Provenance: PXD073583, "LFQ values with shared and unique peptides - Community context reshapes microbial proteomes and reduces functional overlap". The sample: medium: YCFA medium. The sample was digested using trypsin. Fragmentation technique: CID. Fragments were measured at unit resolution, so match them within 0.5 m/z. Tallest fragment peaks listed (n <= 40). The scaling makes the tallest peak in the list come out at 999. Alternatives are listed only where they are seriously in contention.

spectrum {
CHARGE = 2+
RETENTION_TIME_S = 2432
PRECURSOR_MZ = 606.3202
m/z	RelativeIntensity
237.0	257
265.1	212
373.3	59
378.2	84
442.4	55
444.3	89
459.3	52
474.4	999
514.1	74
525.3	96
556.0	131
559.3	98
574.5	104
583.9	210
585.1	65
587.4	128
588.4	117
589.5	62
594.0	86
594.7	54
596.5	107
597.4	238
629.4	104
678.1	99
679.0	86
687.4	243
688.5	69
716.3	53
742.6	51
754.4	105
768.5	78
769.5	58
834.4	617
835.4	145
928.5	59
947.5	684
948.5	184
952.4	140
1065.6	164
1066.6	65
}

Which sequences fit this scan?
TYIM[Oxidation]QDALIK
ID confidence: 99%
Close rivals: -

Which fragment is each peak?
* 237.0 = a2
* 265.1 = b2
* 373.3 = y3
* 378.2 = b3
* 444.3 = y4
* 474.4 = y8++
* 525.3 = b4
* 556.0 = y9++
* 559.3 = y5
* 597.4 = p-H2O++
* 687.4 = y6
* 688.5 = y6 isotope
* 768.5 = b6
* 834.4 = y7
* 835.4 = y7 isotope
* 947.5 = y8
* 948.5 = y8 isotope
* 952.4 = b8
* 1065.6 = b9
* 1066.6 = b9 isotope

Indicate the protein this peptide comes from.
Cysteine--tRNA ligase (cysS, A0A1M5ZLV3, Butyrivibrio fibrisolvens), residues 46 to 55.

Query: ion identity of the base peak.
m/z 474.4 is identified as y8++, representing the last 8 residues (IMQDALIK), charge 2+.

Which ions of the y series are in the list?
y3, y4, y5, y6, y7, y8 and y9.

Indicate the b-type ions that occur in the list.
b2, b3, b4, b6, b8 and b9.